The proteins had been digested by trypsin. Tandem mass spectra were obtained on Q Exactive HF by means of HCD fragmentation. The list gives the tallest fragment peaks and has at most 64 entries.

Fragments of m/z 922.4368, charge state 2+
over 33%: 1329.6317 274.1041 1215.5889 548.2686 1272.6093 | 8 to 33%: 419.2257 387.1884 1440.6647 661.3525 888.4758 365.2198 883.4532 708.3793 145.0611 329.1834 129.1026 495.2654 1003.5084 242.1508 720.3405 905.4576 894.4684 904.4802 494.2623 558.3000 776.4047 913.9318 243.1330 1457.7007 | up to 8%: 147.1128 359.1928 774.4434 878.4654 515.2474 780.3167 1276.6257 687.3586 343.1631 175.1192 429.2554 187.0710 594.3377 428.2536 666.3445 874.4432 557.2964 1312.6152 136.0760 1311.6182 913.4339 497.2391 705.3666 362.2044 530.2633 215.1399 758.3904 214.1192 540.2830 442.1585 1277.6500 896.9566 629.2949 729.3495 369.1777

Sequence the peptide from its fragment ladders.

The precursor appears at m/z 922.4368 with charge 2+; its neutral mass is 1842.859 Da.

In the y series, reading runs from the C-terminus and begins at water plus a proton (19.018):
y1 147.1128: +128.0950 = K
y? 362.2044: +215.0916 = a gap (could be N + T, or Q + S, in either order)
y? 419.2257: +57.0213 = G
y? 548.2686: +129.0429 = E
y? 661.3525: +113.0839 = L/I
y? 774.4434: +113.0909 = L/I
y? 888.4758: +114.0324 = N
y? 1003.5084: +115.0326 = D
y? 1215.5889: +212.0805 = a gap (could be D + P, in either order)
y? 1272.6093: +57.0204 = G
y? 1329.6317: +57.0224 = G
y? 1457.7007: +128.0690 = Q
Taking the last y ion from MH+ leaves 386.17 = a gap that this step does not resolve

b series (read from the N-terminus; start 1.007, a proton):
b2 145.0611: +144.0538 = a gap (could be G + S, in either order)
b3 274.1041: +129.0430 = E
b4 387.1884: +113.0843 = L/I
b5 515.2474: +128.0590 = Q
b? 629.2949: +114.0475 = tentatively N, or G + G

These steps get as far as [144.0538]ELQGG[212.0805]DNLLEG[215.0916]K, leaving the gaps open. Mass does not tell L from I, so L stands for either.

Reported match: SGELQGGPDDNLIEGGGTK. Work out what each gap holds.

Gap 144.0538 -> SG (144.053)
Gap 212.0805 -> PD (212.080)
Gap 215.0916 -> GGT (215.091)
Peptide mass: 1842.860 Da (calculated).

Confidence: very strong, 99%
Marked peaks: 1329.6317 -> y14 | 274.1041 -> b3 | 1215.5889 -> y12 | 548.2686 -> y6 | 1272.6093 -> y13 | 419.2257 -> y5 | 387.1884 -> b4 | 1440.6647 -> y15-17 | 661.3525 -> y7 | 888.4758 -> y9 | 145.0611 -> b2 | 129.1026 -> y1-18 | 1003.5084 -> y10 | 242.1508 -> int LQ | 720.3405 -> y15-18^2+ | 913.9318 -> parent-17^2+ | 243.1330 -> int EL | 1457.7007 -> y15 | 147.1128 -> y1 | 359.1928 -> a4 | 774.4434 -> y8 | 515.2474 -> b5 | 343.1631 -> int DNL | 187.0710 -> int GE | 1312.6152 -> y14-17 | 1311.6182 -> y14-18 | 913.4339 -> parent-18^2+ | 497.2391 -> b5-18 | 362.2044 -> y4 | 530.2633 -> y6-18 | 215.1399 -> int EL-28 | 442.1585 -> int PDDN | 629.2949 -> b7 | 729.3495 -> y15^2+ | 369.1777 -> b4-18